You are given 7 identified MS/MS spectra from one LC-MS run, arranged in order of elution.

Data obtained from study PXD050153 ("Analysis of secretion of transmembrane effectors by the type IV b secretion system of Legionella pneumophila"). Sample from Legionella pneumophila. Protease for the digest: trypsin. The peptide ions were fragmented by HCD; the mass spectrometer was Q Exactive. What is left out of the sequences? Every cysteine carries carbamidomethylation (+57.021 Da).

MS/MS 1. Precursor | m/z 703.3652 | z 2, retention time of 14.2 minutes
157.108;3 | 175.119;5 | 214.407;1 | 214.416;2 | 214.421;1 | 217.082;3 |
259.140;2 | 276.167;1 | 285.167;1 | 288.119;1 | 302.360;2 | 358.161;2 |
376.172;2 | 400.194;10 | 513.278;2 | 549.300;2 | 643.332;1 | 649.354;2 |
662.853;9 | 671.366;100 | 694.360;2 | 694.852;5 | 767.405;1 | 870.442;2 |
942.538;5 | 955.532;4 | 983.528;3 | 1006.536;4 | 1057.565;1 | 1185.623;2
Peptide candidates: {"RQDITQQIM[Oxidation]TR": "99%"}
Mods: oxidation on M9
Molecular formula: C56H100N20O20S
Calculated mass: 1404.7143 Da
Precursor mass error: +1.1 ppm
Annotation: y_1-H2O at 157.108 | y_1 at 175.119 | y_2-NH3 at 259.140 | y_2 at 276.167 | b_2 at 285.167 | b_3 at 400.194 | b_4 at 513.278 | p-CH4SO(2+) at 671.366 | p-H2O(2+) at 694.360 | p-NH3(2+) at 694.852 | b_7 at 870.442 | y_8-CH4SO at 942.538 | a_8 at 955.532 | b_8 at 983.528 | y_8 at 1006.536 | y_9-CH4SO at 1057.565 | y_10-CH4SO at 1185.623

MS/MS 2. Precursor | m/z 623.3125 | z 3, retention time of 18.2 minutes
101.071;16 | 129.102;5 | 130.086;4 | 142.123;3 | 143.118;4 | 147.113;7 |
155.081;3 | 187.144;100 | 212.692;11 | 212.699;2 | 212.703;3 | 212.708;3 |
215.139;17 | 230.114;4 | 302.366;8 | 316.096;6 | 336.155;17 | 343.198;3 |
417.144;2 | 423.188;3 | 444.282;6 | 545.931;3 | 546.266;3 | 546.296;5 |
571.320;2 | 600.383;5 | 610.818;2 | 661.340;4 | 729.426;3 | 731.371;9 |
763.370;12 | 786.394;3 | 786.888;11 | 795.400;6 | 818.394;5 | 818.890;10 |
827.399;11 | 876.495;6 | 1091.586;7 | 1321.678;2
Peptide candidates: {"TIQGM[Oxidation]TESQFERPTVK": "99%"}
Mods: oxidation on M5
Molecular formula: C79H130N22O28S
Calculated mass: 1866.9146 Da
Precursor mass error: +0.6 ppm
Annotation: imm(Q) at 101.071 | y_1-H2O at 129.102 | y_1-NH3 at 130.086 | y_1 at 147.113 | a_2 at 187.144 | b_2 at 215.139 | b_3 at 343.198 | y_4 at 444.282 | y_9(2+) at 546.296 | y_5 at 600.383 | y_10(2+) at 610.818 | y_11(2+) at 661.340 | y_6 at 729.426 | y_13-CH4SO(2+) at 731.371 | y_13(2+) at 763.370 | y_14-CH4SO(2+) at 795.400 | y_14-H2O(2+) at 818.394 | y_14-NH3(2+) at 818.890 | y_14(2+) at 827.399 | y_7 at 876.495 | y_9 at 1091.586 | y_11 at 1321.678

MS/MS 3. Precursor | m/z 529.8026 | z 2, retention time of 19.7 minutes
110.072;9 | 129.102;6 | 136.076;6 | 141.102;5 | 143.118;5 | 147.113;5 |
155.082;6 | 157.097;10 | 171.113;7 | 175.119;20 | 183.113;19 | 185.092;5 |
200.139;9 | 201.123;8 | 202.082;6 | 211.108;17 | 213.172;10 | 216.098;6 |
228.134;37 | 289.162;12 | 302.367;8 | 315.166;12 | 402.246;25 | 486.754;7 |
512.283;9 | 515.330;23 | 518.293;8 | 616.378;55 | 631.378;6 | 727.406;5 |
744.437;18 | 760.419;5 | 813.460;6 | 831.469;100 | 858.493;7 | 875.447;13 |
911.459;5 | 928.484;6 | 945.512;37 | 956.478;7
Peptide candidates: {"INSQTLLNR": "99%"}
Mods: none
Molecular formula: C44H79N15O15
Calculated mass: 1057.5880 Da
Precursor mass error: +2.5 ppm
Annotation: y_1 at 175.119 | a_2 at 200.139 | internal-NS at 202.082 | b_2-NH3 at 211.108 | internal-SQ at 216.098 | b_2 at 228.134 | y_2 at 289.162 | b_3 at 315.166 | y_3 at 402.246 | y_4 at 515.330 | y_5 at 616.378 | y_6-NH3 at 727.406 | y_6 at 744.437 | y_7-H2O at 813.460 | y_7 at 831.469 | y_8-NH3 at 928.484 | y_8 at 945.512
Probable second peptide in the scan: SPDELSNLGK (2+), giving y_1 at 147.113 | b_2 at 185.092 | y_5 at 518.293 | y_6 at 631.378 | y_7 at 760.419 | y_8 at 875.447

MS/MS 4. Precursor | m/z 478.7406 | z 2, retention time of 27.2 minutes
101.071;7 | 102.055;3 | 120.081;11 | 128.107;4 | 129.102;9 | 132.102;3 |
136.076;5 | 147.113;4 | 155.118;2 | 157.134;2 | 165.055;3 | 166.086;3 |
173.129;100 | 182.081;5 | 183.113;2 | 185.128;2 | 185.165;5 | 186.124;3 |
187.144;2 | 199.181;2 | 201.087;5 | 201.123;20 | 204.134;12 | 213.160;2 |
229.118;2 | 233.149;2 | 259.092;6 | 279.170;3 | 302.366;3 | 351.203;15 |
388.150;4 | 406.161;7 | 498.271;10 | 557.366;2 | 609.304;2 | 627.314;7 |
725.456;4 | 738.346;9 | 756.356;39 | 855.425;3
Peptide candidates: {"TVEEFFGK": "99%"}
Mods: none
Molecular formula: C45H65N9O14
Calculated mass: 955.4651 Da
Precursor mass error: +1.6 ppm
Annotation: imm(E) at 102.055 | imm(F) at 120.081 | y_1-H2O at 129.102 | y_1 at 147.113 | a_2 at 173.129 | b_2-H2O at 183.113 | y_2-H2O at 186.124 | b_2 at 201.123 | y_2 at 204.134 | internal-VE at 229.118 | internal-EE at 259.092 | y_3 at 351.203 | internal-EEF-H2O at 388.150 | internal-EEF at 406.161 | y_4 at 498.271 | y_5-H2O at 609.304 | y_5 at 627.314 | y_6-H2O at 738.346 | y_6 at 756.356 | y_7 at 855.425

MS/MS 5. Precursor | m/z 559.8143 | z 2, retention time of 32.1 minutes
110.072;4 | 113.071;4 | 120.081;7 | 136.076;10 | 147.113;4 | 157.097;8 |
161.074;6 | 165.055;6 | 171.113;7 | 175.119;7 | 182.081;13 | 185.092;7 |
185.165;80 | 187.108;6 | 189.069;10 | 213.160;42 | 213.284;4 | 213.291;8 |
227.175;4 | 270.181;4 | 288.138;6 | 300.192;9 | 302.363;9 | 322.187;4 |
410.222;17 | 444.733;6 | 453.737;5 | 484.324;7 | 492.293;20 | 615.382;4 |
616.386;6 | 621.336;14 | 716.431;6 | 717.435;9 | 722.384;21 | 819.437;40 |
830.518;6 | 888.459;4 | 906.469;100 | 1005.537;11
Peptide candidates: {"IVSPTEGLFR": "99%"}
Mods: none
Molecular formula: C51H83N13O15
Calculated mass: 1117.6132 Da
Precursor mass error: +0.8 ppm
Annotation: imm(F) at 120.081 | internal-SP-CO at 157.097 | internal-GL at 171.113 | y_1 at 175.119 | internal-SP at 185.092 | a_2 at 185.165 | internal-VS at 187.108 | b_2 at 213.160 | b_3 at 300.192 | y_2 at 322.187 | y_7(2+) at 410.222 | y_8-H2O(2+) at 444.733 | y_8(2+) at 453.737 | y_4 at 492.293 | y_5 at 621.336 | y_6 at 722.384 | y_7 at 819.437 | y_8-H2O at 888.459 | y_8 at 906.469 | y_9 at 1005.537

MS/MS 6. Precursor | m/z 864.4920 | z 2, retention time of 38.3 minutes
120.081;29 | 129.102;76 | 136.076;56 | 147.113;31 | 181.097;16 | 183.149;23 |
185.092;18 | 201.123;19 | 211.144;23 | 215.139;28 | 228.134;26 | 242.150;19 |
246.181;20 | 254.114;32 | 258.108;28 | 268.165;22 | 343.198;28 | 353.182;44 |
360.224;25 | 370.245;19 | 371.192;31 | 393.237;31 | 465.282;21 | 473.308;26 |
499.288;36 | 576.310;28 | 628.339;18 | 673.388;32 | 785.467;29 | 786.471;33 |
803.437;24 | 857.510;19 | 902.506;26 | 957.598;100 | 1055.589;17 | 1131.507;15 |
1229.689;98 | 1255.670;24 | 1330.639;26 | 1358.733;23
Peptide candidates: {"KIQEPFQAIAELNVK": "99%"}
Mods: none
Molecular formula: C79H130N20O23
Calculated mass: 1726.9618 Da
Precursor mass error: +4.4 ppm
Annotation: imm(F) at 120.081 | y_1-H2O at 129.102 | y_1 at 147.113 | y_2 at 246.181 | y_3-NH3 at 343.198 | internal-IQE-H2O at 353.182 | y_3 at 360.224 | b_3 at 370.245 | internal-IQE at 371.192 | y_4 at 473.308 | b_4 at 499.288 | b_11(2+) at 628.339 | y_6 at 673.388 | y_7 at 786.471 | y_8 at 857.510 | b_9 at 1055.589 | y_11 at 1229.689 | b_11 at 1255.670 | y_12 at 1358.733

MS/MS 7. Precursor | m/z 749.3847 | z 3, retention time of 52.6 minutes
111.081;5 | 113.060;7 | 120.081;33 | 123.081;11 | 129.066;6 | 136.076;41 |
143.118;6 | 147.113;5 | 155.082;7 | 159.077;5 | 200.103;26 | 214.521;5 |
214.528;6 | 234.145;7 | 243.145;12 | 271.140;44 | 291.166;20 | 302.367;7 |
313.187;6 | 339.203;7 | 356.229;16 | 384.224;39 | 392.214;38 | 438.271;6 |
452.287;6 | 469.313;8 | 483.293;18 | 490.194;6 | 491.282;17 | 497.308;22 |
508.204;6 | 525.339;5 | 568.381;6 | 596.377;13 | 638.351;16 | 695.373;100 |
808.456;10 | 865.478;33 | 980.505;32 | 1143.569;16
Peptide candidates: {"GAAAILVGTSDFYDGIGFVTGSK": "99%"}
Mods: none
Molecular formula: C102H156N24O33
Calculated mass: 2245.1267 Da
Precursor mass error: +2.5 ppm
Annotation: imm(F) at 120.081 | b_2 at 129.066 | imm(Y) at 136.076 | y_1 at 147.113 | internal-GT at 159.077 | b_3 at 200.103 | y_2 at 234.145 | a_4 at 243.145 | b_4 at 271.140 | y_3 at 291.166 | a_5 at 356.229 | b_5 at 384.224 | y_4 at 392.214 | a_6 at 469.313 | y_5 at 491.282 | b_6 at 497.308 | a_7 at 568.381 | b_7 at 596.377 | y_6 at 638.351 | y_7 at 695.373 | y_8 at 808.456 | y_9 at 865.478 | y_10 at 980.505 | y_11 at 1143.569